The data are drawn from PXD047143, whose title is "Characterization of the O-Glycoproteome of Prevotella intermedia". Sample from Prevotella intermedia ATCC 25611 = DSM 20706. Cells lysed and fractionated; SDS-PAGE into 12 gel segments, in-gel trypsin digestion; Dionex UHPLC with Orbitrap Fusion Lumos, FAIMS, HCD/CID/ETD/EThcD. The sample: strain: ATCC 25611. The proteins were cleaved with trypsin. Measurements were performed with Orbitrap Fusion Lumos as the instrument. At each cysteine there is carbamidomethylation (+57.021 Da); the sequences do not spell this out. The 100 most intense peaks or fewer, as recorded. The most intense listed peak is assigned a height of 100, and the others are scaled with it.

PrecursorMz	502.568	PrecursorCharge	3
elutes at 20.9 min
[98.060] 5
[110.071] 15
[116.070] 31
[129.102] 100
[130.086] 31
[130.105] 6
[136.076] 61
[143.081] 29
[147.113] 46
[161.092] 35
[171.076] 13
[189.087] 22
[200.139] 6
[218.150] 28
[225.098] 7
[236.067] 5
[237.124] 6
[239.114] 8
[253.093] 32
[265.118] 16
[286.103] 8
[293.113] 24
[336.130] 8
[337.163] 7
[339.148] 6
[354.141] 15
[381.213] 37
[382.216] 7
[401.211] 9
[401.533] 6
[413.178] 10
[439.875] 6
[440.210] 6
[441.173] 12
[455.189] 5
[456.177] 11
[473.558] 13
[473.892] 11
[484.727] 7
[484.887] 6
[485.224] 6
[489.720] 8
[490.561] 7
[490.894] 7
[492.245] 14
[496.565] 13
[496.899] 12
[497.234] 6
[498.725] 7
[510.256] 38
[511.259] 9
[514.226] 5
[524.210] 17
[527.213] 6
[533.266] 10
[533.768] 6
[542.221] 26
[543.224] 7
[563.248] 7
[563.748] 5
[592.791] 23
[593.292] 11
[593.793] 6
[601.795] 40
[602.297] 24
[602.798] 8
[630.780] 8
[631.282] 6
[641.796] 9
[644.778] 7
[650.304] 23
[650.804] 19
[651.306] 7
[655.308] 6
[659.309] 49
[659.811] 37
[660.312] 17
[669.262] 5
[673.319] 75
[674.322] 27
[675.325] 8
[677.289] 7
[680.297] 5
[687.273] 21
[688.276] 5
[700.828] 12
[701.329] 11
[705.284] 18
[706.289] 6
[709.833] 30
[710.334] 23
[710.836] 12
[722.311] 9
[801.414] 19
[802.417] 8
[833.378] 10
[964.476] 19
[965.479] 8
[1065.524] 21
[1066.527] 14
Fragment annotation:
147.113  y1 +K
218.150  y2 +A
381.213  y3 +Y
510.256  y4 +E
673.319  y5 +Y
337.163  y5^2
801.414  y6 +K
401.211  y6^2
964.476  y7 +Y
1065.524  y8 +T
533.266  y8^2
601.795  y9^2 +H
401.533  y9^3
659.309  y10^2 +D
439.875  y10^3
709.833  y11^2 +T
473.558  y11^3
189.087  b2 +ST
441.173  b4 +DH
542.221  b5 +T
705.284  b6 +Y
833.378  b7 +K
498.725  b8^2 +Y
563.248  b9^2 +E
644.778  b10^2 +Y
680.297  b11^2 +A
129.102  y1-H2O
130.086  y1-NH3
200.139  y2-H2O
492.245  y4-H2O
655.308  y5-H2O
592.791  y9-H2O^2
650.304  y10-H2O^2
700.828  y11-H2O^2
171.076  b2-H2O
286.103  b3-H2O
524.210  b5-H2O
687.273  b6-H2O
489.720  b8-H2O^2
161.092  a2
413.178  a4
514.226  a5
677.289  a6
496.565  parent-H2O^3
225.098  int. DH-CO
237.124  int. TY-CO
239.114  int. HT
253.093  int. DH
265.118  int. TY
293.113  int. YE
336.130  int. TDH-H2O
354.141  int. TDH
455.189  int. TDHT
456.177  int. YEY
527.213  int. YEYA
110.071  imm(H)
136.076  imm(Y)
130.105  y1-H2O 13C
382.216  y3 13C
440.210  y10^3 13C
473.892  y11^3 13C
496.899  parent-H2O^3 13C
497.234  parent-H2O^3 13C2
511.259  y4 13C
533.768  y8^2 13C
543.224  b5 13C
563.748  b9^2 13C
593.292  y9-H2O^2 13C
593.793  y9-H2O^2 13C2
602.297  y9^2 13C
602.798  y9^2 13C2
650.804  y10-H2O^2 13C
651.306  y10-H2O^2 13C2
659.811  y10^2 13C
660.312  y10^2 13C2
674.322  y5 13C
675.325  y5 13C2
688.276  b6-H2O 13C
701.329  y11-H2O^2 13C
706.289  b6 13C
710.334  y11^2 13C
710.836  y11^2 13C2
802.417  y6 13C
965.479  y7 13C
1066.527  y8 13C
Putative peptide: STDHTYKYEYAK, probability 0.99
Modifications: none
Calculated mass: 1504.6834 Da
Matched intensity: 91%
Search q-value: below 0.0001
Neutral mass: 1504.682 Da